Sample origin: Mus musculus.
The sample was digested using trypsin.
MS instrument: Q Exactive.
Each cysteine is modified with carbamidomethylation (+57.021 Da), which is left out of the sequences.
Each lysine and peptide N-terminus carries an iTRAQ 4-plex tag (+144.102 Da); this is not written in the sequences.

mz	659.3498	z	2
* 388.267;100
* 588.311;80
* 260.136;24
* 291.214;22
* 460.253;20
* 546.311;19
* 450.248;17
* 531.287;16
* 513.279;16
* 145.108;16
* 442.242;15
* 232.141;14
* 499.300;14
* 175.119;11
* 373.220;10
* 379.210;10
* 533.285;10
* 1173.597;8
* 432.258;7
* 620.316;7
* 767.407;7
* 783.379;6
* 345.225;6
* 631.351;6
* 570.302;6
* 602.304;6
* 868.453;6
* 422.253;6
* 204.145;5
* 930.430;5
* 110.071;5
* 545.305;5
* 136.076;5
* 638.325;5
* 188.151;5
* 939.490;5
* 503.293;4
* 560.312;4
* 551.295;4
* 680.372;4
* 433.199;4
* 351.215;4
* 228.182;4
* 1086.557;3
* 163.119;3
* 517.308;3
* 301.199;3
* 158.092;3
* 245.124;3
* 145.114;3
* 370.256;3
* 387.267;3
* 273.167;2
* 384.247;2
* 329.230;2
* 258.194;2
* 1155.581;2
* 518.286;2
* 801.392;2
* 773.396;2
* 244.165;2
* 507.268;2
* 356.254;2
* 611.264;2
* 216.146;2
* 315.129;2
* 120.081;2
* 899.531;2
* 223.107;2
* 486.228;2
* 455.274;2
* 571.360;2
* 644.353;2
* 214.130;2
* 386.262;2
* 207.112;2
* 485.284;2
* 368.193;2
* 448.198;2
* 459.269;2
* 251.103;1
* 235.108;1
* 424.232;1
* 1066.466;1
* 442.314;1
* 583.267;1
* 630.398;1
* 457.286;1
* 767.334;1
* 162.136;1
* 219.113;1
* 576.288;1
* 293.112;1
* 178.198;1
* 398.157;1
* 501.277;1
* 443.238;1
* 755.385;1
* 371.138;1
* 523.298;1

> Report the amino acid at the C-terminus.
Lysine [K].

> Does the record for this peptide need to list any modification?
None to report.

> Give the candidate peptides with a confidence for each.
SFATSYEPK (prob. 99%)

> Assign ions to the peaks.
291.214,y1
388.267,y2
517.308,y3
680.372,y4
767.407,y5
868.453,y6
939.490,y7
1086.557,y8
232.141,b1
379.210,b2
450.248,b3
551.295,b4
638.325,b5
801.392,b6
930.430,b7
370.256,y2-H2O
499.300,y3-H2O
533.285,b4-H2O
620.316,b5-H2O
783.379,b6-H2O
204.145,a1
351.215,a2
422.253,a3
523.298,a4
773.396,a6
219.113,internal-FA
223.107,internal-SY-CO
251.103,internal-SY
293.112,internal-YE
120.081,immonium F
136.076,immonium Y
145.108,intact tag

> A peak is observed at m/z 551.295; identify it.
What appears at m/z 551.295 is b4, namely the first 4 residues (SFAT), charge 1+.

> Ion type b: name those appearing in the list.
b1, b2, b3, b4, b5, b6 and b7.

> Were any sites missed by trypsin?
None present.